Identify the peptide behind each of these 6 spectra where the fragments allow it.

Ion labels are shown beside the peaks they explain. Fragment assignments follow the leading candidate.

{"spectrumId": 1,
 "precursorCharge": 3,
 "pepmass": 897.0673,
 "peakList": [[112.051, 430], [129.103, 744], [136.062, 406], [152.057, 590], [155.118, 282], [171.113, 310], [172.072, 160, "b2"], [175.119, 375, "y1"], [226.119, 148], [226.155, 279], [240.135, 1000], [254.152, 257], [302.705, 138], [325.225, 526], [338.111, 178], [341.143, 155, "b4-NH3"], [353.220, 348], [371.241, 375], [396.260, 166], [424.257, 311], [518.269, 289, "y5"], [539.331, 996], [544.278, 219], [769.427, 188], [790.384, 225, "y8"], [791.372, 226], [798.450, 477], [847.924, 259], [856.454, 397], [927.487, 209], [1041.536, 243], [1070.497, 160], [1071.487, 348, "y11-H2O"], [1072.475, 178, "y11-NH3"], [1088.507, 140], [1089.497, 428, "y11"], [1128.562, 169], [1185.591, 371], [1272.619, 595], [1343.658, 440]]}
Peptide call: NGVSPTT[+79.9663]GANYTEKVPSN[+0.9840]GTNGAQSR picked at isotope +1, probability 35% / NGVSPTT[+79.9663]GANYTEKVPSNGTN[+0.9840]GAQSR picked at isotope +1, probability 15% / anything else, probability 50%

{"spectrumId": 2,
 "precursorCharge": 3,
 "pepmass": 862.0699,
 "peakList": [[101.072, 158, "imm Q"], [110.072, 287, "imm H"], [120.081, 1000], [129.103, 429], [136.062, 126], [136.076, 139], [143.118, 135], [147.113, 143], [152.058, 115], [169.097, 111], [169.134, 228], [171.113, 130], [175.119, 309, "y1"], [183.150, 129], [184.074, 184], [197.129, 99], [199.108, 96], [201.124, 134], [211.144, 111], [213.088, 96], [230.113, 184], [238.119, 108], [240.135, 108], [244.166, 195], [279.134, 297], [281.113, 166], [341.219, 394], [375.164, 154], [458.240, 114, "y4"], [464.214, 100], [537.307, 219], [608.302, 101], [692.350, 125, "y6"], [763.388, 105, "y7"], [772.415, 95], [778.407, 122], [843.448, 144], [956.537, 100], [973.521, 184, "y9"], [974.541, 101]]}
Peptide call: DGQGQGQGGHVNS[+79.9663]PPLPLAPHPGER picked at isotope +2, probability 60% / anything else, probability 40%

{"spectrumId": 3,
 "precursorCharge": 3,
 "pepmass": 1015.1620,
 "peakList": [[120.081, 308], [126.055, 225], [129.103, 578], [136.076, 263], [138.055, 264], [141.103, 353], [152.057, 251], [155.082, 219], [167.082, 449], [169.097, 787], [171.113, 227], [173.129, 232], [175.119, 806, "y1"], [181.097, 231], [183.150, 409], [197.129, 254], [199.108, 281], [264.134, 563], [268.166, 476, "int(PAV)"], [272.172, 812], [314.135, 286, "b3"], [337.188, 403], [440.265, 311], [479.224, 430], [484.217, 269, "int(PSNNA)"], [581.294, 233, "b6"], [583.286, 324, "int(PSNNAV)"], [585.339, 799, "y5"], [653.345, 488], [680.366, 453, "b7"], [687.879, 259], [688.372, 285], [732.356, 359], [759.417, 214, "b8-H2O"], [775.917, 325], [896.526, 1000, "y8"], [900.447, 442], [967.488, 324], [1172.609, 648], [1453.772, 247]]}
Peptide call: DPTPAVVPSNNAVPIPSGT[+79.9663]AT[+79.9663]PTLPVVDR picked at isotope +1, probability 20% / DPTPAVVPS[+79.9663]NNAVPIPSGTAT[+79.9663]PTLPVVDR picked at isotope +1, probability 15% / DPTPAVVPSNNAVPIPS[+79.9663]GTAT[+79.9663]PTLPVVDR picked at isotope +1, probability 10% / anything else, probability 55%
The site of the modification is ambiguous.

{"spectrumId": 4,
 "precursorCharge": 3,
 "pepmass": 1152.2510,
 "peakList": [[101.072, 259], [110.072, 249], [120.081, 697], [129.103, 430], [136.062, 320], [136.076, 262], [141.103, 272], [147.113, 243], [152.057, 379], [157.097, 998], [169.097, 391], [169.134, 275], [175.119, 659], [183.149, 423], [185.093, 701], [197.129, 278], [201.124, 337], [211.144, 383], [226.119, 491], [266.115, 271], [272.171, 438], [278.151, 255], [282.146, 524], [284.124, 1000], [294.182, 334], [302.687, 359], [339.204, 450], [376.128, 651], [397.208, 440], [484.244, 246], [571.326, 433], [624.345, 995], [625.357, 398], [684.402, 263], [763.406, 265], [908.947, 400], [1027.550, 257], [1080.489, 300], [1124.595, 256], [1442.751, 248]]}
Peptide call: no reliable match

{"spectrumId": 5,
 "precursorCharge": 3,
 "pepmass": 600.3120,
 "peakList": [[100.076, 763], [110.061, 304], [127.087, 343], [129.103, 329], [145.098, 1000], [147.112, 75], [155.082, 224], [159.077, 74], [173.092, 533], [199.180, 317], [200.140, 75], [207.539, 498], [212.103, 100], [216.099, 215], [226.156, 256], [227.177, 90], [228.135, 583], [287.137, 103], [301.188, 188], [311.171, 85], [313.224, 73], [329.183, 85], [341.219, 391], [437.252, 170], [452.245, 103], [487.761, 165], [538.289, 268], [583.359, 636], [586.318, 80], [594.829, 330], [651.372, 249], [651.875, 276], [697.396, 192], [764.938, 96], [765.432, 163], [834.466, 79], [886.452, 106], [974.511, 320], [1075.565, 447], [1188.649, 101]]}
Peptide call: none found

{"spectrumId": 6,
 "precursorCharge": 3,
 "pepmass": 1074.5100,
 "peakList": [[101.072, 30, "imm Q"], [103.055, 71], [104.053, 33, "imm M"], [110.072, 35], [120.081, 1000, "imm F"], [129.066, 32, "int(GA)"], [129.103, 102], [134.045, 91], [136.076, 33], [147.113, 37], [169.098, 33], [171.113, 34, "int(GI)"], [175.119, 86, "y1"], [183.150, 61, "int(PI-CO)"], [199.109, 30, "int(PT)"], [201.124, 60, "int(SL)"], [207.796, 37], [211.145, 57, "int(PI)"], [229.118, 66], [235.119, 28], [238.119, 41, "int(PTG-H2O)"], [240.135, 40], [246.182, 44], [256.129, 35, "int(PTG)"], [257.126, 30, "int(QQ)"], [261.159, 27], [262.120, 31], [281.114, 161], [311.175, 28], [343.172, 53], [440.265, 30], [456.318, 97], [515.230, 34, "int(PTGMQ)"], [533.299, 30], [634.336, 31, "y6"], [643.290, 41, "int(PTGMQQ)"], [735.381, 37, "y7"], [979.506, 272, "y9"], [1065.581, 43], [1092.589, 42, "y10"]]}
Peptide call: MFSGIGTGVGAMS[+79.9663]PIPTGMQQLPFTGASLMR picked at isotope +1, probability 35% / MFS[+79.9663]GIGTGVGAMSPIPTGMQQLPFTGASLMR picked at isotope +1, probability 10% / MFSGIGTGVGAMSPIPT[+79.9663]GMQQLPFTGASLMR picked at isotope +1, probability 5% / MFSGIGT[+79.9663]GVGAMSPIPTGMQQLPFTGASLMR picked at isotope +1, probability 5% / anything else, probability 45%
The site of the modification is ambiguous.

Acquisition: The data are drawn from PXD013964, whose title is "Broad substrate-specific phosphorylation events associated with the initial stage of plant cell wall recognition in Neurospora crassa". Organism: Neurospora crassa. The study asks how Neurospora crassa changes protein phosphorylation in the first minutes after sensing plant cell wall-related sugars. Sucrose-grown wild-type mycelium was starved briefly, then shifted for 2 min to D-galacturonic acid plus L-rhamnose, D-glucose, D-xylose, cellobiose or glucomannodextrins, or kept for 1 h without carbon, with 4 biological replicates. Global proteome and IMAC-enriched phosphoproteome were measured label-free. Digested with trypsin. Instrument = Q Exactive.